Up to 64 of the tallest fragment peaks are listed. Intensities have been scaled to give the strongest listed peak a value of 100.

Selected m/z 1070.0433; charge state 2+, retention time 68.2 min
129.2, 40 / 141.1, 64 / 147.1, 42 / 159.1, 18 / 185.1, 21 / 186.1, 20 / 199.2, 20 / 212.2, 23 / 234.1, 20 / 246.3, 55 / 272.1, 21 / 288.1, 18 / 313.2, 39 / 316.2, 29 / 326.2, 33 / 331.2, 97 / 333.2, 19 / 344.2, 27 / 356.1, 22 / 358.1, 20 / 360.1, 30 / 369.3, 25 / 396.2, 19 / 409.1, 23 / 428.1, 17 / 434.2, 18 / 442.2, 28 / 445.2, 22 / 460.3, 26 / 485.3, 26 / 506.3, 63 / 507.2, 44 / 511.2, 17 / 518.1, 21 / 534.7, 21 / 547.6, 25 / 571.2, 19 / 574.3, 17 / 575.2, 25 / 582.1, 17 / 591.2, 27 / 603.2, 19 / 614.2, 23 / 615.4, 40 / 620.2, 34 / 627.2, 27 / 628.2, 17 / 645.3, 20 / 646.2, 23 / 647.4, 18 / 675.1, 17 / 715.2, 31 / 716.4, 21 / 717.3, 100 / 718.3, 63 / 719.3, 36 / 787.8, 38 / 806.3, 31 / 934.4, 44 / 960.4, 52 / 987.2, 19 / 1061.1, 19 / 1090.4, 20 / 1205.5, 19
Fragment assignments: [(147.1, "y1"), (234.1, "y2"), (331.2, "y3"), (591.2, "y5"), (934.4, "y8"), (333.2, "b2"), (434.2, "b3"), (620.2, "b5"), (806.3, "b7"), (1205.5, "b11"), (442.2, "y4-H2O"), (316.2, "b2-NH3"), (603.2, "b5-NH3"), (1061.1, "precursor-H2O++")]
Shortlist:
* K[Carbamidomethyl]FTGEVSLTGQPFVMEPSK	fairly confident
Modifications: carbamidomethylation on K1
Chemical formula: C96H151N23O30S
Theoretical neutral mass: 2138.0718 Da
Backbone bonds with an ion: 9 of 18

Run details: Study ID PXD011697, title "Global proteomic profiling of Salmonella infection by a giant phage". Species of origin: Salmonella phage SPN3US. The sample was digested using trypsin. The experiment used Orbitrap Fusion Lumos as its mass spectrometer. Low-resolution MS/MS; allow 0.5 m/z on fragment masses.